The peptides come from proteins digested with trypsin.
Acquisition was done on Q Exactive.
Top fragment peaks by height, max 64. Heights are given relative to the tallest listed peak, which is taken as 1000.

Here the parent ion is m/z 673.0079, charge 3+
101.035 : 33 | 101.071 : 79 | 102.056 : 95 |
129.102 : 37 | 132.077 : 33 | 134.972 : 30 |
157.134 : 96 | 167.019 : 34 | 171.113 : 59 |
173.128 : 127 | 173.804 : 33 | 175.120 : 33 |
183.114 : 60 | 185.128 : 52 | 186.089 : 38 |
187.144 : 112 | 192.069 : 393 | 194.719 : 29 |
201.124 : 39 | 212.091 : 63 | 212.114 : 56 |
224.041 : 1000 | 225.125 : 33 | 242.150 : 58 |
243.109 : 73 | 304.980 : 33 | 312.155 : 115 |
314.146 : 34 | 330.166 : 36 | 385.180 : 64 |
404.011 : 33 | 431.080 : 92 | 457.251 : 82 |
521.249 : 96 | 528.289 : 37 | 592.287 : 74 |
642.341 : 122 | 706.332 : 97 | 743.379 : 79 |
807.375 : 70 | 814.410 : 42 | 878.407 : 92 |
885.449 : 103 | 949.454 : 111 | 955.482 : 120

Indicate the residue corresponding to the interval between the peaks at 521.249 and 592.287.
Gap of 71.038 observed, consistent with residue mass 71.037 for alanine (A).

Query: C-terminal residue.
Arginine, symbol R.

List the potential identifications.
{"LSELQAANQIAATNAAQM(ox)R": "99%"}

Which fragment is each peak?
ion	m/z
y1	175.120
y4	521.249
y5	592.287
y6	706.332
y7	807.375
y8	878.407
y9	949.454
b2	201.124
b3	330.166
b6	642.341
b9	955.482
y4-64	457.251
y5-64	528.289
y7-64	743.379
y9-64	885.449
b2-18	183.114
b3-18	312.155
a2	173.128
ANQ internal	314.146
QAAN internal	385.180
Imm-Q	101.071
Imm-E	102.056

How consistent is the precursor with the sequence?
Theoretical m/z = 673.0092, thus error = -2.0 ppm.